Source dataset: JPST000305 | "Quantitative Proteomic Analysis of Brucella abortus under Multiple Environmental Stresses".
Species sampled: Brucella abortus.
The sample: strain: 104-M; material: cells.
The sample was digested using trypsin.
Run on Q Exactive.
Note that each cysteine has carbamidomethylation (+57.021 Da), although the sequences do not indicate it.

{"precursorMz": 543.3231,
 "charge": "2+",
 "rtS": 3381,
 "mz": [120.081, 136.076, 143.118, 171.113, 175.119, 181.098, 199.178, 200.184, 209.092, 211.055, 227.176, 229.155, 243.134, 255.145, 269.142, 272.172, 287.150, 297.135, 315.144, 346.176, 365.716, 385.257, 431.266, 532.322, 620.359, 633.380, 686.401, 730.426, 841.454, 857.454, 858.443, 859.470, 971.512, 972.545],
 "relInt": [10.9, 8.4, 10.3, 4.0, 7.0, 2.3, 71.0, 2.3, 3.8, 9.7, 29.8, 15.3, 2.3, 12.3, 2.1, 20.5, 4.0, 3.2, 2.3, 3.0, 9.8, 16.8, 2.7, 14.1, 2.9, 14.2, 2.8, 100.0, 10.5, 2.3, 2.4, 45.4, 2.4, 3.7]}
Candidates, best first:
* LIEPTFLPR: 0.99
Precursor error: +3.3 ppm
Cleavages seen: 7 of 8
Peak labels: 120.081: imm F; 175.119: y1; 199.178: a2; 227.176: b2; 243.134: IE internal; 255.145: y2-NH3; 272.172: y2; 346.176: PTF internal; 365.716: y6 2+; 385.257: y3; 532.322: y4; 730.426: y6; 841.454: y7-H2O; 859.470: y7; 972.545: y8